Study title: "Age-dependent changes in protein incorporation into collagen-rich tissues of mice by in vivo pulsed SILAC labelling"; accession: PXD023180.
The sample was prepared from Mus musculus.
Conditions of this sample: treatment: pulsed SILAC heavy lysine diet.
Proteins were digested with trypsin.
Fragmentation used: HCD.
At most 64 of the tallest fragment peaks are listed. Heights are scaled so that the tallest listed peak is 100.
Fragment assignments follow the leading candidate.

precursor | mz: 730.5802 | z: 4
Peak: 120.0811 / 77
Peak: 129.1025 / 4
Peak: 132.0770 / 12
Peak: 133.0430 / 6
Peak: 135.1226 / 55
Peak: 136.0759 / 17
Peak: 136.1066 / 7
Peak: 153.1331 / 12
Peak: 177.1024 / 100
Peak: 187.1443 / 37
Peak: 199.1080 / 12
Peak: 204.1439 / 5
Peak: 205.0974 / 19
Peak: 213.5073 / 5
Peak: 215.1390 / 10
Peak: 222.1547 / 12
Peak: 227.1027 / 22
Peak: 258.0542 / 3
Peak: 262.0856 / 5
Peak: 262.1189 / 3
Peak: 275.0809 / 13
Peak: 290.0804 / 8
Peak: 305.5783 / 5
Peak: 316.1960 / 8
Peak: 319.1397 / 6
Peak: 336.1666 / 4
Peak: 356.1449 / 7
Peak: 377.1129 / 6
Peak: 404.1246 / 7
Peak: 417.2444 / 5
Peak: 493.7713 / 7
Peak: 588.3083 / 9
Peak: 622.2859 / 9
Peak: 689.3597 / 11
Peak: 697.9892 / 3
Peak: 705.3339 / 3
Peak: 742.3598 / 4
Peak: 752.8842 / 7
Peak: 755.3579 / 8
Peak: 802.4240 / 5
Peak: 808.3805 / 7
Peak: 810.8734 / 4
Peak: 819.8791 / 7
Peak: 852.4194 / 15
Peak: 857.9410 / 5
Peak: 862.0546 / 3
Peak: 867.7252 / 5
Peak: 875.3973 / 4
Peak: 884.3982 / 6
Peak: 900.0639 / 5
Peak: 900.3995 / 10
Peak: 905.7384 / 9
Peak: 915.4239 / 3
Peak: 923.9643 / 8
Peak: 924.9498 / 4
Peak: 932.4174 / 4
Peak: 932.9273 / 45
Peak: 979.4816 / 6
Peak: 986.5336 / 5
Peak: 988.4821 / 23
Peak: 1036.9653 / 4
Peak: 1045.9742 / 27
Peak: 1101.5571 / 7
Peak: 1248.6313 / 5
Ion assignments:
- 120.08: imm. F
- 133.04: imm. C(cam)
- 135.12: y1-H2O
- 136.08: imm. Y
- 136.11: y1-NH3
- 153.13: y1
- 177.10: a2
- 199.11: int PE-CO
- 204.14: int SK[Label:13C(6)]-H2O
- 205.10: b2
- 222.15: int SK[Label:13C(6)]
- 227.10: int PE
- 262.09: int TC[Carbamidomethyl]
- 262.12: int FN
- 275.08: int NC[Carbamidomethyl]
- 290.08: int C[Carbamidomethyl]E
- 316.20: y2
- 319.14: b3
- 356.14: int EPE
- 377.11: int C[Carbamidomethyl]ES
- 404.12: int NC[Carbamidomethyl]E
- 417.24: y3
- 493.77: y8++
- 588.31: y5
- 622.29: y15+++
- 689.36: y6
- 742.36: y18+++
- 755.36: y12++
- 810.87: y13-H2O++
- 819.88: y13++
- 852.42: y7
- 867.73: y21+++
- 875.40: y14-H2O++
- 884.40: y14++
- 905.74: y22+++
- 932.93: y15++
- 986.53: y8
- 1036.97: y17-H2O++
- 1045.97: y17++
- 1101.56: y9
- 1248.63: y10
Candidate peptides:
1. GFNC[Carbamidomethyl]ESK[Label:13C(6)]PEPEETC[Carbamidomethyl]FDK[Label:13C(6)]YTGNTYK[Label:13C(6)] (prob. 99%)
Mods: carbamidomethylation on C4, a heavy SILAC label on K7, carbamidomethylation on C14, a heavy SILAC label on K17 and a heavy SILAC label on K24; Elemental formula: C107[13C]18H181N31O45S2; Monoisotopic mass: 2918.2873 Da; Cleavages seen: 17 of 23; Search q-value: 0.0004; From protein: Fibronectin (Fn1, P11276); Observed mass: 2918.292 Da; Order not shown by the fragments: G1-F2, C4-S6, P8-E9, T13-C14, G20-N21